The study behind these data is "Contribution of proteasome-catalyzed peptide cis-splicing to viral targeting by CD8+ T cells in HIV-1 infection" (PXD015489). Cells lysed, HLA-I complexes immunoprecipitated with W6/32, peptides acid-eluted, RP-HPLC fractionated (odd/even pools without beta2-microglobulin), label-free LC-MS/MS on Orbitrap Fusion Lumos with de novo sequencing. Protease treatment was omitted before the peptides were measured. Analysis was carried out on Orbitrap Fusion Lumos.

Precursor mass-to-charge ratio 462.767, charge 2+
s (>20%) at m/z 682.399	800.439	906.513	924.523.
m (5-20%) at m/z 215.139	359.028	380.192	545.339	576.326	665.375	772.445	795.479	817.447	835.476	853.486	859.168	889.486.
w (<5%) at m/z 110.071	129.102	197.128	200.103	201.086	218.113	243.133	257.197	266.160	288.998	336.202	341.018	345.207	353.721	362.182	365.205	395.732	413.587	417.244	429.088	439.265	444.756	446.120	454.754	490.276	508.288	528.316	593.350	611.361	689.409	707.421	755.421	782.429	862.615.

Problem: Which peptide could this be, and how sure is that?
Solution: ELHKKAQA (prob. 99%)

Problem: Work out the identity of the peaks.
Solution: 110.07 [imm. H], 200.10 [y2-18], 201.09 [y2-17], 215.14 [a2], 218.11 [y2], 243.13 [b2], 345.21 [b6-18^2], 362.18 [b3-18], 380.19 [b3], 417.24 [y4], 490.28 [b4-18], 508.29 [b4], 528.32 [y5-17], 545.34 [y5], 665.38 [y6-17], 682.40 [y6], 689.41 [b6-18], 707.42 [b6], 795.48 [y7], 835.48 [b7], 924.52 [prec]

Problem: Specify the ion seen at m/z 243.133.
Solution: Ion: b2. m/z: 243.133. Corresponds to the first 2 residues (EL), charge 1+.

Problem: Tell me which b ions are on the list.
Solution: b2, b3, b4, b6 and b7.